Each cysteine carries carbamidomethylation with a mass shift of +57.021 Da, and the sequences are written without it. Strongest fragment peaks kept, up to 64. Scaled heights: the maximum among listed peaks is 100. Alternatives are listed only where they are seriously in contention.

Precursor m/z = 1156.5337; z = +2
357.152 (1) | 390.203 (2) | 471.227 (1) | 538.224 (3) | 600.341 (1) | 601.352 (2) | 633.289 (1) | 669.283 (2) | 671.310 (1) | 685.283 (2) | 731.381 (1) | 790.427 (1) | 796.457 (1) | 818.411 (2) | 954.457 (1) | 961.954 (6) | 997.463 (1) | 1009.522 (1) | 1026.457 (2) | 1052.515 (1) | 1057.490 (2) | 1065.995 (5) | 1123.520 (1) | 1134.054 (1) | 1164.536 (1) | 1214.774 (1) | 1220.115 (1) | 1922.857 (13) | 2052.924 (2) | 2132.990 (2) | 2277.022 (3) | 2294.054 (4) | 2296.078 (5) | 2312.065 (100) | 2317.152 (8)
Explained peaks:
y5: 538.224
y6: 685.283
y10: 1164.536
y17: 1922.857
y17^2: 961.954
y18^2: 1026.457
b3: 390.203
b5: 600.341
b6: 731.381
b7: 818.411
b19^2: 1065.995
b19-NH3^2: 1057.490
precursor: 2312.065
int. GNNA: 357.152
int. EPIM: 471.227
Putative IDs:
- FLEPIMSNSETIHQFGNNAY (confidence 0.90)
Modifications: none
Formula: C103H150N26O33S
Calculated monoisotopic mass: 2311.0579 Da
Mass error: -2.2 ppm
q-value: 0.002
Neutral mass: 2311.053 Da
Cleavage: one end was not made by the enzyme

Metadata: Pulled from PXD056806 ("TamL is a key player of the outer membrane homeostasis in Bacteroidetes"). The biological material was derived from Flavobacterium johnsoniae. Recorded for this sample: medium: CYE medium. The digestion used trypsin. Acquired on timsTOF Pro.